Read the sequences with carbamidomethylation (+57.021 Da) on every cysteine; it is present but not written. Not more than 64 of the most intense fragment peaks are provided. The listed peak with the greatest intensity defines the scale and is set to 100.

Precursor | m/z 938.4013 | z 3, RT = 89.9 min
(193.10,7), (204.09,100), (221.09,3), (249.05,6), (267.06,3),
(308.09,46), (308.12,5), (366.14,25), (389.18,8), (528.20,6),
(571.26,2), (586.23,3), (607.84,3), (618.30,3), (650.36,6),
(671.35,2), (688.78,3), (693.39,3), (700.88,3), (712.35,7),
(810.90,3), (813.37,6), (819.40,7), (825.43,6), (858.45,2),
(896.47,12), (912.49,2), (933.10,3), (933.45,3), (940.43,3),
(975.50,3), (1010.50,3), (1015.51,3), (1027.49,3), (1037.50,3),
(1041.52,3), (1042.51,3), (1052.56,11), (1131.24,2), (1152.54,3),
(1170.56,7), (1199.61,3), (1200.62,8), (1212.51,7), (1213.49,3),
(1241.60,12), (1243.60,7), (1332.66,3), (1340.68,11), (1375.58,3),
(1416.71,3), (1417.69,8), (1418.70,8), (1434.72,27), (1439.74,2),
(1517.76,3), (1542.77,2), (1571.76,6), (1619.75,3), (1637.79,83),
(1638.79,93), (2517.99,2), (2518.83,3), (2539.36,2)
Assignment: GYSMFGVALTFN[+1378.4757]K
Confidence: probable
Modifications: an N-glycan of composition HexNAc2Hex6 on N12
Chemical formula: C119H185N17O58S
Theoretical neutral mass: 2812.1770 Da
Explained intensity: 58%
Backbone bonds with an ion: 6 of 12
Residues the ladder does not order: G1-Y2, M4-F5, G6-V7, L9-T10, F11-K13
Fragment matches: 693.39 (y6) | 221.09 (b2) | 308.12 (b3) | 586.23 (b5) | 813.37 (b8) | 1027.49 (b10) | 193.10 (a2) | 204.09 (oxonium HexNAc) | 366.14 (oxonium HexHexNAc) | 528.20 (oxonium Hex2HexNAc) | 819.40 (Y1 2+) | 1434.72 (Y0) | 1637.79 (Y1) | 1638.79 (Y1 isotope)

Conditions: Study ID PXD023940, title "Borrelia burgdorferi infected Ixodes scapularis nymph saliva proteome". Recorded for this sample: organism: Ixodes scapularis; material: saliva. The protein sample was treated with trypsin for digestion. Tandem mass spectra were obtained on Q Exactive.